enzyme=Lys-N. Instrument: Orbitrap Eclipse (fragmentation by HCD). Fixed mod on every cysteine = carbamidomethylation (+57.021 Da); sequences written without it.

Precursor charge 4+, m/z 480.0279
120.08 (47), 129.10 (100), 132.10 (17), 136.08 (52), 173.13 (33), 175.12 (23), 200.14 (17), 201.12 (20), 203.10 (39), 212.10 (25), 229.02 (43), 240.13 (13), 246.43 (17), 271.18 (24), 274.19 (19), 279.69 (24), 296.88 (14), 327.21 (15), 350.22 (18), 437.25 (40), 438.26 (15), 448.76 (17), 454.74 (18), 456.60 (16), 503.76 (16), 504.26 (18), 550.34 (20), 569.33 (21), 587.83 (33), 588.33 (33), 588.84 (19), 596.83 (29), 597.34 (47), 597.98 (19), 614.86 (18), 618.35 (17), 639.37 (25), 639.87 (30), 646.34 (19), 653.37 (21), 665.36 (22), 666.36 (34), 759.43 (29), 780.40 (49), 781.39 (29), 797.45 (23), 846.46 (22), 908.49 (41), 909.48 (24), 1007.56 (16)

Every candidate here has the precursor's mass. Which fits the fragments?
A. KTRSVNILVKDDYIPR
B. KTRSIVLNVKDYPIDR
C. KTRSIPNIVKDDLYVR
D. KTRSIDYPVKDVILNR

KTRSIPNIVKDDLYVR (C). Count of matched b and y ions: 1 for A, 2 for B, 12 for C and 2 for D.

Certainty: almost certain
Annotation: 136.08 (imm Y); 175.12 (y1); 274.19 (y2); 437.25 (y3); 454.74 (y7(2+)); 456.60 (b12(3+)); 550.34 (y4); 569.33 (b5-NH3); 618.35 (b11-NH3(2+)); 665.36 (y5); 666.36 (y11(2+)); 780.40 (y6); 797.45 (b7); 908.49 (y7); 1007.56 (y8)